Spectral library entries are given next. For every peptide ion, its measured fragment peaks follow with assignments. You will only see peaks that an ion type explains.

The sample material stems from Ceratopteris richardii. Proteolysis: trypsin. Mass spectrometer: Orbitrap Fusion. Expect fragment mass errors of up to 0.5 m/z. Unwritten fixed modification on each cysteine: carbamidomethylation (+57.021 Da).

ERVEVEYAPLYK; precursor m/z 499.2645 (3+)
m_z:307.4 | intensity:11 | annotation:b5^2+
m_z:371.9 | intensity:27 | annotation:b6^2+
m_z:377.9 | intensity:52 | annotation:y6^2+
m_z:442.5 | intensity:18 | annotation:y7^2+
m_z:453.1 | intensity:31 | annotation:b7^2+
m_z:488.7 | intensity:73 | annotation:b8^2+
m_z:514.2 | intensity:20 | annotation:b4
m_z:520.4 | intensity:37 | annotation:y4
m_z:591.4 | intensity:29 | annotation:y5
m_z:595.3 | intensity:19 | annotation:b5-H2O
m_z:605.9 | intensity:14 | annotation:y10^2+
m_z:613.3 | intensity:17 | annotation:b5
m_z:742.2 | intensity:17 | annotation:b6
m_z:754.4 | intensity:100 | annotation:y6
m_z:755.4 | intensity:52 | annotation:y6 iso1
m_z:883.5 | intensity:17 | annotation:y7
Confidence: 99%

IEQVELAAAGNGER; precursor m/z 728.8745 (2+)
m_z:371.2 | intensity:25 | annotation:b3
m_z:475.4 | intensity:11 | annotation:y4
m_z:532.3 | intensity:79 | annotation:y5
m_z:533.3 | intensity:16 | annotation:y5 iso1
m_z:599.3 | intensity:11 | annotation:b5
m_z:603.3 | intensity:66 | annotation:y6
m_z:604.3 | intensity:15 | annotation:y6 iso1
m_z:674.4 | intensity:62 | annotation:y7
m_z:694.4 | intensity:11 | annotation:b6-H2O
m_z:712.2 | intensity:100 | annotation:b6
m_z:719.7 | intensity:22 | annotation:parent-H2O^2+
m_z:745.2 | intensity:39 | annotation:y8
m_z:783.2 | intensity:41 | annotation:b7
m_z:854.5 | intensity:43 | annotation:b8
m_z:858.4 | intensity:32 | annotation:y9
m_z:925.5 | intensity:54 | annotation:b9
m_z:982.7 | intensity:19 | annotation:b10
m_z:987.4 | intensity:22 | annotation:y10
m_z:1096.6 | intensity:20 | annotation:b11
Confidence: 99%

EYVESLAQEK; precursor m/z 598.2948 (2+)
m_z:276.2 | intensity:10 | annotation:y2
m_z:293.2 | intensity:12 | annotation:b2
m_z:374.2 | intensity:27 | annotation:b3-H2O
m_z:375.2 | intensity:7 | annotation:b3-H2O iso1
m_z:404.2 | intensity:18 | annotation:y3
m_z:452.3 | intensity:19 | annotation:y8^2+
m_z:475.2 | intensity:40 | annotation:y4
m_z:476.3 | intensity:11 | annotation:y4 iso1
m_z:503.2 | intensity:29 | annotation:b4-H2O
m_z:589.5 | intensity:100 | annotation:parent-H2O^2+
m_z:675.3 | intensity:47 | annotation:y6
m_z:676.2 | intensity:20 | annotation:y6 iso1
m_z:703.4 | intensity:16 | annotation:b6-H2O
m_z:774.3 | intensity:30 | annotation:b7-H2O
m_z:787.4 | intensity:7 | annotation:y7-NH3
m_z:804.4 | intensity:67 | annotation:y7
m_z:805.4 | intensity:14 | annotation:y7 iso1
m_z:903.4 | intensity:26 | annotation:y8 or b8-NH3
m_z:1031.4 | intensity:11 | annotation:b9-H2O
Confidence: 99%

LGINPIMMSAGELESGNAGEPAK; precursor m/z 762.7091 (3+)
m_z:315.2 | intensity:89 | annotation:y3
m_z:501.4 | intensity:54 | annotation:y5
m_z:537.3 | intensity:87 | annotation:y11^2+
m_z:555.4 | intensity:42 | annotation:y6-NH3
m_z:572.4 | intensity:57 | annotation:y6
m_z:608.3 | intensity:97 | annotation:b6 or b12^2+
m_z:665.4 | intensity:35 | annotation:y14^2+
m_z:722.3 | intensity:39 | annotation:b7-NH3
m_z:728.8 | intensity:50 | annotation:b14^2+
m_z:739.6 | intensity:45 | annotation:b7
m_z:743.2 | intensity:58 | annotation:y8
m_z:830.4 | intensity:91 | annotation:y9
m_z:870.5 | intensity:66 | annotation:b8
m_z:871.4 | intensity:41 | annotation:b8 iso1
m_z:893.7 | intensity:88 | annotation:b18^2+
m_z:944.7 | intensity:100 | annotation:y19^2+
m_z:1214.6 | intensity:46 | annotation:b12
m_z:1215.5 | intensity:40 | annotation:b12 iso1
Confidence: 99%

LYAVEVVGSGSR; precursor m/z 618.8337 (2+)
m_z:319.3 | intensity:21 | annotation:y3
m_z:348.2 | intensity:24 | annotation:b3
m_z:406.2 | intensity:30 | annotation:y4
m_z:447.3 | intensity:21 | annotation:b4
m_z:463.3 | intensity:94 | annotation:y5
m_z:562.3 | intensity:39 | annotation:y6
m_z:576.1 | intensity:41 | annotation:b5
m_z:609.5 | intensity:100 | annotation:parent-H2O^2+
m_z:675.3 | intensity:36 | annotation:b6
m_z:676.4 | intensity:20 | annotation:b6 iso1
m_z:772.4 | intensity:21 | annotation:y8-H2O
m_z:774.4 | intensity:43 | annotation:b7
m_z:790.2 | intensity:45 | annotation:y8
m_z:813.5 | intensity:19 | annotation:b8-H2O
m_z:889.4 | intensity:21 | annotation:y9
m_z:960.6 | intensity:39 | annotation:y10
Confidence: 99%